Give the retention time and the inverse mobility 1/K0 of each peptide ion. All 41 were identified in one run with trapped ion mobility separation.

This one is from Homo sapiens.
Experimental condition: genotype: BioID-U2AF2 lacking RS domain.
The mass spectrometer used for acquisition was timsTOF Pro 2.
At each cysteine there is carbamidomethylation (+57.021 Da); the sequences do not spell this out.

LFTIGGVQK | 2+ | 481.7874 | 57.6 min | 0.849
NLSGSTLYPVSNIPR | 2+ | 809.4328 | 67.5 min | 1.082
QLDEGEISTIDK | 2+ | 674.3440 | 54.1 min | 0.991
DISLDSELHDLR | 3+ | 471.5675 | 69.1 min | 0.815
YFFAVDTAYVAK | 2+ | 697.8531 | 76.2 min | 1.025
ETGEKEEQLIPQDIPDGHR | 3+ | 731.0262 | 54.4 min | 0.967
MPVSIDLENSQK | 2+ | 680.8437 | 59.8 min | 1.009
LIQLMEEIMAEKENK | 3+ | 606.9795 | 78.9 min | 0.898
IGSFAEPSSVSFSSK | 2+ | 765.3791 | 62.1 min | 1.041
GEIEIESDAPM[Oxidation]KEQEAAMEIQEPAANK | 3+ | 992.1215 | 63.8 min | 1.181
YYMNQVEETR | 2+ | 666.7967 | 43.3 min | 0.979
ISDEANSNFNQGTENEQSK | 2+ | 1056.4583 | 36.1 min | 1.154
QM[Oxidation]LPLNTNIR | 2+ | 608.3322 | 55.4 min | 0.963
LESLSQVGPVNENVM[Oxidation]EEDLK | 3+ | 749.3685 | 67.5 min | 0.932
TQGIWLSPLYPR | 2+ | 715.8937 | 81.5 min | 1.059
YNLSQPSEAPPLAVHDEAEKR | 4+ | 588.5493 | 53.8 min | 0.886
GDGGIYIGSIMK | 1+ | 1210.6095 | 68.6 min | 1.421
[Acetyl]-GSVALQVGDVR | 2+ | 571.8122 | 69.0 min | 0.925
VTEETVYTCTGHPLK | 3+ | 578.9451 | 43.6 min | 0.879
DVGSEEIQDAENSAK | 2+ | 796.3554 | 53.6 min | 1.099
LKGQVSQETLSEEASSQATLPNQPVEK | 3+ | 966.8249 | 58.0 min | 1.073
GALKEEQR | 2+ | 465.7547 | 50.3 min | 0.838
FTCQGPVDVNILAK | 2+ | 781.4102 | 70.7 min | 1.074
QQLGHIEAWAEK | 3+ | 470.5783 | 50.6 min | 0.874
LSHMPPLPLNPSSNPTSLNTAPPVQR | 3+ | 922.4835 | 74.2 min | 1.024
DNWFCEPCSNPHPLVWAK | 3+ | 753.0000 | 77.7 min | 0.964
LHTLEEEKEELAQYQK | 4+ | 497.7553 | 52.7 min | 0.828
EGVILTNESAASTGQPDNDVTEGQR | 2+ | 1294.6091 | 57.3 min | 1.306
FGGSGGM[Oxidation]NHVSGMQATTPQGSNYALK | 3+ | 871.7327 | 51.2 min | 0.981
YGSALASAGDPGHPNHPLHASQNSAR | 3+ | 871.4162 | 33.8 min | 1.089
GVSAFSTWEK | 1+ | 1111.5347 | 57.3 min | 1.422
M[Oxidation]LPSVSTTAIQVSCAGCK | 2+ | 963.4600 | 63.6 min | 1.147
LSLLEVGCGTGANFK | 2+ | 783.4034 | 74.7 min | 1.056
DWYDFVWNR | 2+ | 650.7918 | 91.7 min | 0.951
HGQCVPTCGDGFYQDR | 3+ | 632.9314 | 43.2 min | 0.864
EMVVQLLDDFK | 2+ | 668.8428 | 90.4 min | 1.000
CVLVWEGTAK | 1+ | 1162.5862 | 59.7 min | 1.422
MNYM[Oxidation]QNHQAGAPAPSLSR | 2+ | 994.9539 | 39.9 min | 1.156
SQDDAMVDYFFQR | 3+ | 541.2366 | 82.9 min | 0.847
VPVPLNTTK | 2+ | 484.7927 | 44.5 min | 0.873
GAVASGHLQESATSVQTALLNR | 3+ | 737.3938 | 62.1 min | 1.045